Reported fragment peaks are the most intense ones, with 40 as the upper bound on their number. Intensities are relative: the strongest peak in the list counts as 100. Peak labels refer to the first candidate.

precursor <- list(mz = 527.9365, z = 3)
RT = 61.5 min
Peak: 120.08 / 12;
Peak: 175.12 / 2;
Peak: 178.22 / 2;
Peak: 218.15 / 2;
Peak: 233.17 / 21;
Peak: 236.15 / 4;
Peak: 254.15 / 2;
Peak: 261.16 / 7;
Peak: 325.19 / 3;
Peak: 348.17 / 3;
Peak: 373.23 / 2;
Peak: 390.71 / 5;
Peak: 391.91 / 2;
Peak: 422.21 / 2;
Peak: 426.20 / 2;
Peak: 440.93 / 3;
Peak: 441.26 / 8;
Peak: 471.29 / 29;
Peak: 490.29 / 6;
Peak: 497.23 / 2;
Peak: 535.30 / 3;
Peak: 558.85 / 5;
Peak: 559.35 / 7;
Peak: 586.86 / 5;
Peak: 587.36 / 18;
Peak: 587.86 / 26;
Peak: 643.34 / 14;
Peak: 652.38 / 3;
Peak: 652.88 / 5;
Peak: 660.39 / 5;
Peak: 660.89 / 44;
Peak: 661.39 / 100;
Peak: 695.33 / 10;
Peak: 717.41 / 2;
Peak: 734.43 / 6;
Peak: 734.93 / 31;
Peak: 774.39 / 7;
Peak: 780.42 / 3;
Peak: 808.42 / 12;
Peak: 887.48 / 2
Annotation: {"218.15": "y2 +AK", "471.29": "y5 +PGV", "236.15": "y5(2+)", "643.34": "y7 +GD", "774.39": "y8 +M", "887.48": "y9 +L", "422.21": "b4", "535.30": "b5 +I", "695.33": "b6 +C(cam)", "348.17": "b6(2+)", "808.42": "b7 +L", "780.42": "a7", "254.15": "internal PGV", "325.19": "internal PGVA"}
Peptide: GNIHIC(cam)LMGDPGVAK (secure, 99%)
PTMs: carbamidomethylation on C6 | Chemical formula: C67H112N20O20S2 | Precursor error: +4.6 ppm | Bond coverage: 7 of 14 | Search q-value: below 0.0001 | Protein: DNA replication licensing factor MCM7 (Mcm7, Q61881) | Position in protein: 373-387 | Residues the ladder does not order: G1-H4, G9-D10, P11-V13, A14-K15

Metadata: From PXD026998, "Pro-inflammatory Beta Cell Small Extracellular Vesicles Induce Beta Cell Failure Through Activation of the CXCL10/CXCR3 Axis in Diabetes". Sample: Mus musculus. Conditions of this sample: strain: MIN6; material: small extracellular vesicles from beta cells. The sample was digested using trypsin. The peptide ions were fragmented by HCD; the mass spectrometer was Orbitrap Fusion Lumos.